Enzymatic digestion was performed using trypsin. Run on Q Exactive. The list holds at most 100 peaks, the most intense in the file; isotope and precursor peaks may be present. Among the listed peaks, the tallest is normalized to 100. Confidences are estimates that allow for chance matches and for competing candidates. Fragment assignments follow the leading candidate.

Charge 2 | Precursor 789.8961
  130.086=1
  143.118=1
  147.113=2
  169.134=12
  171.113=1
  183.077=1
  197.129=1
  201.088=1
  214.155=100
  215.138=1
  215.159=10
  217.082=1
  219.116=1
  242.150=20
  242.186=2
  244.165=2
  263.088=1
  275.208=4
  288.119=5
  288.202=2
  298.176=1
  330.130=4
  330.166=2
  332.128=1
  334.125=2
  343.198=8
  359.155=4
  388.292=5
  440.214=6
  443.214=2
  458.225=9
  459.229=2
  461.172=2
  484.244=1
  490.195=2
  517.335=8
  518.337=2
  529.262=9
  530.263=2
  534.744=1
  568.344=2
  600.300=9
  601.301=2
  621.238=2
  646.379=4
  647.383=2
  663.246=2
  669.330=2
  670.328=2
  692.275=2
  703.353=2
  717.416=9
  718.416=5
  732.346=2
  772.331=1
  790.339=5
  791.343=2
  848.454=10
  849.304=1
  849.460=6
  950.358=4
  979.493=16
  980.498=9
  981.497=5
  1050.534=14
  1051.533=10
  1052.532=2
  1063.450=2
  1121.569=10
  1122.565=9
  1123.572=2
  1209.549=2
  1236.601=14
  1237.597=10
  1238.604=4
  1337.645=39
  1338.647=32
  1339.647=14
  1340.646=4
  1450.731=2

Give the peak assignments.
y1: 147.11
y2: 275.21
y3: 388.29
y4: 517.34
y5: 646.38
y6: 717.42
y7: 848.45
y8: 979.49
y9: 1050.53
y10: 1121.57
y11: 1236.60
y12: 1337.65
y12^2: 669.33
y13: 1450.73
b2: 242.15
b3: 343.20
b4: 458.23
b5: 529.26
b6: 600.30
y1-NH3: 130.09
b4-H2O: 440.21
a2: 214.16
int AE-H2O: 183.08
int IT-H2O: 197.13
int AE: 201.09
int IT: 215.14
int TD: 217.08
int LK: 242.19
int MM: 263.09
int TDA: 288.12
int AEE: 330.13
int ITD: 330.17
int MAE: 332.13
int AMM: 334.13
int TDAA: 359.16
int AEEL: 443.21
int MAEE: 461.17
a2+i: 215.16
b4+i: 459.23
y4+i: 518.34
b5+i: 530.26
b6+i: 601.30
y5+i: 647.38
y6+i: 718.42
y7+i: 849.46
y8+i: 980.50
y8+2i: 981.50
y9+i: 1051.53
y9+2i: 1052.53
y10+i: 1122.57
y10+2i: 1123.57
y11+i: 1237.60
y11+2i: 1238.60
y12+i: 1338.65
y12+2i: 1339.65
y12+3i: 1340.65

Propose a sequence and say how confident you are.
[+57.0215]-AITDAAMMAEELKK (confidence 85%); or none of these (confidence 15%)

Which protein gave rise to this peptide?
Myosin-2 (Myh2, G3UW82), residues 1765 to 1778 (not unique: other genes encoding it, 8).

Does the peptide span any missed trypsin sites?
The chain stayed uncut after K13, which makes 1.

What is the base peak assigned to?
At m/z 214.155: a2, corresponding to the first 2 residues (AI), charge 1+, minus CO.